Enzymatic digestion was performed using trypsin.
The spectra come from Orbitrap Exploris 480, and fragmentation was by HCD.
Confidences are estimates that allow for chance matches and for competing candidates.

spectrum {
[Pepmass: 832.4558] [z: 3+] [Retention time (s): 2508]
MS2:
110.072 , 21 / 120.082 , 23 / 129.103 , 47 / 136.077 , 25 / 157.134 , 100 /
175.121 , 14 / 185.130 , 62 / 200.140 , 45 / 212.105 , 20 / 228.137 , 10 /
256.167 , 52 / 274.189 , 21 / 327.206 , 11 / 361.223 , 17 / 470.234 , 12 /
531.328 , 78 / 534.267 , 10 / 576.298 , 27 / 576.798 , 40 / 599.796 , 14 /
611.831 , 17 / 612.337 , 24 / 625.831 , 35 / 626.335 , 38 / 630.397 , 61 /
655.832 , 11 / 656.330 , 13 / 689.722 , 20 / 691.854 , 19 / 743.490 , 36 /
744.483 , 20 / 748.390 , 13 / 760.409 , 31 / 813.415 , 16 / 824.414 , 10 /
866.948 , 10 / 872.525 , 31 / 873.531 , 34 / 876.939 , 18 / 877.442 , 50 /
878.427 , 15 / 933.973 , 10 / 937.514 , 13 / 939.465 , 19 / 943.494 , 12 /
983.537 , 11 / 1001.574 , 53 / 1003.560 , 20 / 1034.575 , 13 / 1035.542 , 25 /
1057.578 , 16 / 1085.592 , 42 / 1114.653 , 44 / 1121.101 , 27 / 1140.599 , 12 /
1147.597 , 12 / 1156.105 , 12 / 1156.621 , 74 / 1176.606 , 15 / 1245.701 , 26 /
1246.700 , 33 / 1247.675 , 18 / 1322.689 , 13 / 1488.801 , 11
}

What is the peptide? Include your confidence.
1. AIAAGTDKAHASGVMLEEIVGIVSR 0.99

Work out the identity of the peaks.
y1 (175.121), y3 (361.223), y5 (531.328), y6 (630.397), y7 (743.490), y8 (872.525), y9 (1001.574), y10 (1114.653), y11 (1245.701), y23 2+ (1156.105), b2 (185.130), b3 (256.167), b4 (327.206), b13 2+ (576.298), b14 2+ (625.831), b18 2+ (876.939), y23-NH3 2+ (1147.597), a2 (157.134), internal-KA (200.140), imm H (110.072), b14 2+ 13C (626.335), y8 13C (873.531), y11 13C (1246.700)

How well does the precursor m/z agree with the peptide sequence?
The error is +9.7 ppm, given a calculated m/z of 832.4477.

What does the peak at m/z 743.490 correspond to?
The peak at m/z 743.490 belongs to y7, i.e. the last 7 residues (IVGIVSR), charge 1+.